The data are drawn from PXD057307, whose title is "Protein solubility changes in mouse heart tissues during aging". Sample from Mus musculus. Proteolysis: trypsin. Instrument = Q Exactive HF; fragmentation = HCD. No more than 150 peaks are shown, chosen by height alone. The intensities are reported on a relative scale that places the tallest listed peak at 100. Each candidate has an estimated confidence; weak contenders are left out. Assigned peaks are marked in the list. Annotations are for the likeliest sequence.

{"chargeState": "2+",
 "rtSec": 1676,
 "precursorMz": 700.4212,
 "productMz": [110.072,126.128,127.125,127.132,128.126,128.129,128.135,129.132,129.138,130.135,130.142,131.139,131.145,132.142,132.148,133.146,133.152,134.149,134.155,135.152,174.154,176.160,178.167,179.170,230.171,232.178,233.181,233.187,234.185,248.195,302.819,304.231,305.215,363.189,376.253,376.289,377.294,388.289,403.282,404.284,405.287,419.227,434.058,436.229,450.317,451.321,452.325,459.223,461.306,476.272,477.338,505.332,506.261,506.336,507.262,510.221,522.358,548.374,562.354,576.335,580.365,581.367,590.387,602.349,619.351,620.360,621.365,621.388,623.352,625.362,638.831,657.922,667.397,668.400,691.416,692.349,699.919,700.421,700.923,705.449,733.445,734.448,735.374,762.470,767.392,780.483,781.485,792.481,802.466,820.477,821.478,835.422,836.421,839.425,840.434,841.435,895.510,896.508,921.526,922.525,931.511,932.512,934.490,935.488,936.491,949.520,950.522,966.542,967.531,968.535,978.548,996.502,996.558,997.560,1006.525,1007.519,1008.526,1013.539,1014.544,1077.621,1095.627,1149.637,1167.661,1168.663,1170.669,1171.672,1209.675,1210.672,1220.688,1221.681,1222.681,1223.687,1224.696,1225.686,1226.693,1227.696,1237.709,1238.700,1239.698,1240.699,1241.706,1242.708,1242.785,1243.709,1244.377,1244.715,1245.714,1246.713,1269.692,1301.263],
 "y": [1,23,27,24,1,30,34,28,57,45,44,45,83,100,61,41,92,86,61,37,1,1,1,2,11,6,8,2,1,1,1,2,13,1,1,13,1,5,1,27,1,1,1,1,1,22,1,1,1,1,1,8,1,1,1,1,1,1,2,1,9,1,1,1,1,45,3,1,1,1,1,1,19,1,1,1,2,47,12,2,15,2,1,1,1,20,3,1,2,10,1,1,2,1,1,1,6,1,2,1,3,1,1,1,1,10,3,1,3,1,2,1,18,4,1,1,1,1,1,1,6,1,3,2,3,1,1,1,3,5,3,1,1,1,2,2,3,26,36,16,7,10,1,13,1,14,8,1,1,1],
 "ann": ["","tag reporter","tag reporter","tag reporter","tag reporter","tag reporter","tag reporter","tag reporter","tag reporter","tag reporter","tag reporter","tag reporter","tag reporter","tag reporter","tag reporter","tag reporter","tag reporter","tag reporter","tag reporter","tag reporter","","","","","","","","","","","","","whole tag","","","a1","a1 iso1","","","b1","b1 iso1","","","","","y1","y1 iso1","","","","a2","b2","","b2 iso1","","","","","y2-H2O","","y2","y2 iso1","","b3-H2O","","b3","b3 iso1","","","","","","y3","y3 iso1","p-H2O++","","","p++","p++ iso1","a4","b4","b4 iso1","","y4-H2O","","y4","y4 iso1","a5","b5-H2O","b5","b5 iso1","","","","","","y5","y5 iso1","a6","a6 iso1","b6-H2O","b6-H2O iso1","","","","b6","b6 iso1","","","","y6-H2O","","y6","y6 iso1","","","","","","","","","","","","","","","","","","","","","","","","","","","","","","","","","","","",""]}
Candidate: (+304.21)-VTDLSEK(+304.21)
Confidence: very high
Could also be: none found
Molecular formula: C49[13C]14H108N10[15N]4O20 | Monoisotopic mass: 1398.8215 Da | Intensity explained: 84% | Bond coverage: 6 of 6 | Protein's organism: Mus musculus | Observed mass: 1398.828 Da | Residues the ladder does not order: none